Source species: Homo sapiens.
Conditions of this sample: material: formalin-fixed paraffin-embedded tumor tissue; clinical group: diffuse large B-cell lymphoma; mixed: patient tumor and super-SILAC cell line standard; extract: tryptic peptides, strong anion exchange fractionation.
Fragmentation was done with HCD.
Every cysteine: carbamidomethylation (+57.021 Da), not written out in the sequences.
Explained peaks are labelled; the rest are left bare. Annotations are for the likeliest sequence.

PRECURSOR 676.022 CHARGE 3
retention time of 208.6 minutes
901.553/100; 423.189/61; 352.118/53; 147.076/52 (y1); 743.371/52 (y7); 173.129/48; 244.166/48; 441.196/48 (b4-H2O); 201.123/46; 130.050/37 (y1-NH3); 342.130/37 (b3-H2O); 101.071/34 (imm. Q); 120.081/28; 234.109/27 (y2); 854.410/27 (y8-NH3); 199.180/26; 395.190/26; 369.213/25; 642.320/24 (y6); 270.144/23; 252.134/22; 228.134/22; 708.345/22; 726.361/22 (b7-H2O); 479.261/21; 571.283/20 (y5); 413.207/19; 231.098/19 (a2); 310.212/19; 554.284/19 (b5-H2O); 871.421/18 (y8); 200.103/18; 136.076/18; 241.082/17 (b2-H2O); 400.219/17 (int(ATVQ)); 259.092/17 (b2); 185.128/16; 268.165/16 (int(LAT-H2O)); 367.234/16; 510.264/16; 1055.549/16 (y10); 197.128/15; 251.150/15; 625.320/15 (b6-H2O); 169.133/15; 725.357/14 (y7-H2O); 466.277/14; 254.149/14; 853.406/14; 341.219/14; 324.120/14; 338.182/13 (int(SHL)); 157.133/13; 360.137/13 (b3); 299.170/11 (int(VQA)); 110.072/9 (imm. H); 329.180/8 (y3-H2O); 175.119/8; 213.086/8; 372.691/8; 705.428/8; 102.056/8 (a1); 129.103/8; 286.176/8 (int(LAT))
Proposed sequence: EETVLATVQALQTASHLSQ [99%]
Monoisotopic mass: 2025.0378 Da; Explained intensity: 42%; Source protein: Dolichyl-diphosphooligosaccharide--protein glycosyltransferase subunit 2 (RPN2, P04844); Location: 155-173; Neutral mass: 2025.044 Da; Stretches of unproven order: V4-Q9, A10-L11, S15-L17